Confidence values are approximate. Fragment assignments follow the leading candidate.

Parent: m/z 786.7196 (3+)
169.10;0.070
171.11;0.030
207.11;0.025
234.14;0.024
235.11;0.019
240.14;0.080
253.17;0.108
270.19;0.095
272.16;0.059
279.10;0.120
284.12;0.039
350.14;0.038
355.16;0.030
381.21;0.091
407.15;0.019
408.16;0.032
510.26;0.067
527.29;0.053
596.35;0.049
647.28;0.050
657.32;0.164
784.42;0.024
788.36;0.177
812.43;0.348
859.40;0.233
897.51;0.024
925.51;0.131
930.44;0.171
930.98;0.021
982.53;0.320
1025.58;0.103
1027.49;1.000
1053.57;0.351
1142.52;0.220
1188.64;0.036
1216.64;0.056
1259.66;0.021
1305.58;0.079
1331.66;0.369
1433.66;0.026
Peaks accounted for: y2 +SK 234.14 | y3 +F 381.21 | y4 +E 510.26 | y5 +F 657.32 | y6 +M 788.36 | y7 +A 859.40 | y8 +A 930.44 | y9 +P 1027.49 | y10 +D 1142.52 | y11 +Y 1305.58 | b2 +LR 270.19 | b5 +PTQ 596.35 | b7 +SE 812.43 | b8 +L 925.51 | b9 +G 982.53 | b10 +A 1053.57 | b10²⁺ 527.29 | b11 +Y 1216.64 | b12 +D 1331.66 | b2-NH3 253.17 | a8 897.51 | a10 1025.58 | a11 1188.64 | PA internal 169.10 | LG internal 171.11 | AY-CO internal 207.11 | AY internal 235.11 | PAA internal 240.14 | YD internal 279.10 | DPA internal 284.12 | AYD internal 350.14 | DPAA internal 355.16 | GAYD internal 407.15 | MFE internal 408.16 | PAAMFE internal 647.28
Potential peptides:
1) LRPTQSELGAYDPAAMFEFSK [confident]
Precursor mass error: +0.3 ppm | Bonds covered: 15 of 20 | Protein: Glutamyl-tRNA(Gln) amidotransferase subunit E (gatE, A0A060HG15) | Organism: Nitrososphaera viennensis | Neutral mass: 2357.137 Da

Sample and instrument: Taxonomy: Nitrososphaera viennensis EN76. The sample: strain: EN76; material: cells; treatment: copper limitation (TETA chelator); time: 13 days; extract: TRIzol protein extract. The digestion used trypsin. Instrument: Q Exactive Plus. Multiply charged fragments may be listed at their singly charged m/z, since the data were charge-deconvoluted.